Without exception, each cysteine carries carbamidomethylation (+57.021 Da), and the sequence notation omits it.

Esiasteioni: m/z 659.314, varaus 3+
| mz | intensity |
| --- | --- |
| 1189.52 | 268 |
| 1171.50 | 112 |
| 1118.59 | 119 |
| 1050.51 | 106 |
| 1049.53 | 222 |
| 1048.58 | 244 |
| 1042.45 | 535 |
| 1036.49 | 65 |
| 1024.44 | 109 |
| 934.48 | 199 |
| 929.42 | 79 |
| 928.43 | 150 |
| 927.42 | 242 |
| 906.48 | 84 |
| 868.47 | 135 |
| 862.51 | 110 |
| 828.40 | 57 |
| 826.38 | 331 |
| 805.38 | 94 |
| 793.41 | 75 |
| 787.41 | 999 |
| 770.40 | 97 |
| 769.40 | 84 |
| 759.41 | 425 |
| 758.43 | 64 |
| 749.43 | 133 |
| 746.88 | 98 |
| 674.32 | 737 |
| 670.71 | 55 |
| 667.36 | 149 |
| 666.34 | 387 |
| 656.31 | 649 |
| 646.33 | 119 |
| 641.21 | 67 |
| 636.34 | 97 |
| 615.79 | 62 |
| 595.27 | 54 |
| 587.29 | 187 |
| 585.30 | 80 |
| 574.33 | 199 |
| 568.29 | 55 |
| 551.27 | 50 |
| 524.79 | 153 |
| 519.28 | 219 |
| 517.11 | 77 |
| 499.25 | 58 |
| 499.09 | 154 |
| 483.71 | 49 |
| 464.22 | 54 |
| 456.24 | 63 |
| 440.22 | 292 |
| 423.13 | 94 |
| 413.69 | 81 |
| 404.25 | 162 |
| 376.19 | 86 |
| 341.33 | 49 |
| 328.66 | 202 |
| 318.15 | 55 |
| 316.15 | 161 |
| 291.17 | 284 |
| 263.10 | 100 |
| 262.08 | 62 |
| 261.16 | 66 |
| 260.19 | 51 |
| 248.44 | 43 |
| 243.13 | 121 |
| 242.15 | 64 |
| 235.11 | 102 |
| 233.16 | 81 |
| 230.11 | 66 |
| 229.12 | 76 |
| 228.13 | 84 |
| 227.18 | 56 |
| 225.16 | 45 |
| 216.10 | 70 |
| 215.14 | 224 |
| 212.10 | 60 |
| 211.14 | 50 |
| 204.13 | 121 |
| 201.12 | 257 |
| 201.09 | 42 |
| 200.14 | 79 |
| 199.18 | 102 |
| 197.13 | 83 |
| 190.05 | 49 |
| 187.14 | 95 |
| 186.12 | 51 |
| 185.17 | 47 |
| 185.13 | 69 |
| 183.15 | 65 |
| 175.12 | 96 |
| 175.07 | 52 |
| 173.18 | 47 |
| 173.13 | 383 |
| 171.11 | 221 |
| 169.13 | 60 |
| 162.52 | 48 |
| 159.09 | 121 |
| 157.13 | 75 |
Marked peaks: y2 (204.13), y3 (291.17), y4 (404.25), y5 (519.28), y6 (666.34), y7 (826.38), y7^2 (413.69), y8 (927.42), y8^2 (464.22), y9 (1042.45), y10 (1189.52), b4 (440.22), b5 (587.29), b6 (674.32), b7 (787.41), b8 (934.48), y2-18 (186.12), y9-18 (1024.44), y10-18 (1171.50), b4-17^2 (212.10), b6-18 (656.31), b6-18^2 (328.66), b7-18 (769.40), a6 (646.33), a7 (759.41), a8 (906.48), SL-28 internal (173.13), SL internal (201.12), DL internal (229.12), LF-28 internal (233.16), FS internal (235.11), LF internal (261.16), TC internal (262.08), DF internal (263.10), DLS internal (316.15), LFD internal (376.19), CFD internal (423.13)
Call: RAPDFSLFDTCFDLSGK (firm, 99%)
Formula: C88H130N22O28S
Calculated monoisotopic mass: 1974.9146 Da
Matched intensity: 60%
Backbone bonds with an ion: 12 of 16
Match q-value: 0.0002

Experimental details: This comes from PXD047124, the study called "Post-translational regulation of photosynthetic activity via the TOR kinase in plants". Sample source (organism): Nicotiana benthamiana. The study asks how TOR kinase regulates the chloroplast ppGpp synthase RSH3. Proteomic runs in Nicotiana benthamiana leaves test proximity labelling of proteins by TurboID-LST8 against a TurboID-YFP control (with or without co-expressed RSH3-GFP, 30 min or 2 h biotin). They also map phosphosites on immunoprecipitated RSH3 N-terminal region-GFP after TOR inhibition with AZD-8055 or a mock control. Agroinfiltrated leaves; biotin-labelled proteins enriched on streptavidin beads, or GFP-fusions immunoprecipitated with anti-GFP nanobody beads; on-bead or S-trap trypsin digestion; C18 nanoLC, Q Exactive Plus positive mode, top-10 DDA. Experimental condition: material: leaf. The protease used was trypsin. Precursor fragmentation: HCD.